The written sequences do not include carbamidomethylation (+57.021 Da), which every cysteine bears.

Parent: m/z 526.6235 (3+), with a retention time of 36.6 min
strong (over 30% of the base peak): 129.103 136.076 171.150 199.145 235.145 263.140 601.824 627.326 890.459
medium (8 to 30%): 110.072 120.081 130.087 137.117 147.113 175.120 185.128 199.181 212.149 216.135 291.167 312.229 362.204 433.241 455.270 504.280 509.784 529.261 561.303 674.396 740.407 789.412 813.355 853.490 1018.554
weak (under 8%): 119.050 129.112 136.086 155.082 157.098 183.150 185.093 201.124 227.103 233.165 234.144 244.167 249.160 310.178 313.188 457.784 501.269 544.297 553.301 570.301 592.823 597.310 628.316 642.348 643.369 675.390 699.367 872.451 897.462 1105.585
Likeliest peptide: VYIPSKTDLGAAAGSK
Confidence: 99%
Mods: none
Chemical formula: C70H116N18O23
Precursor error: +1.6 ppm
Matched intensity: 63%
Source protein: H/ACA ribonucleoprotein complex subunit 2 (NHP2, Q9NX24)
Location: 106-121
Species: Homo sapiens
Observed mass: 1576.849 Da
Order not shown by the fragments: V1-Y2, D8-L9
Assignments: y1-H2O = 129.103, y1-NH3 = 130.087, immonium Y = 136.076, y1 = 147.113, internal PS-CO = 157.098, internal PS = 185.093, y2-H2O = 216.135, y2 = 234.144, a2 = 235.145, b2 = 263.140, y3 = 291.167, internal PSK = 313.188, y4 = 362.204, y5 = 433.241, b4-H2O = 455.270, y11-NH3++ = 501.269, y6 = 504.280, y11++ = 509.784, internal PSKTD = 529.261, y12-H2O++ = 544.297, y12++ = 553.301, y7 = 561.303, y13-H2O++ = 592.823, y13++ = 601.824, internal PSKTDL = 642.348, y9 = 789.412, y10-H2O = 872.451, y10 = 890.459, y11 = 1018.554, y12 = 1105.585

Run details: Sample: Homo sapiens. Conditions of this sample: material: cultured colon cancer cells; method: Q Exactive LC-MS/MS. The spectra were recorded with HCD fragmentation.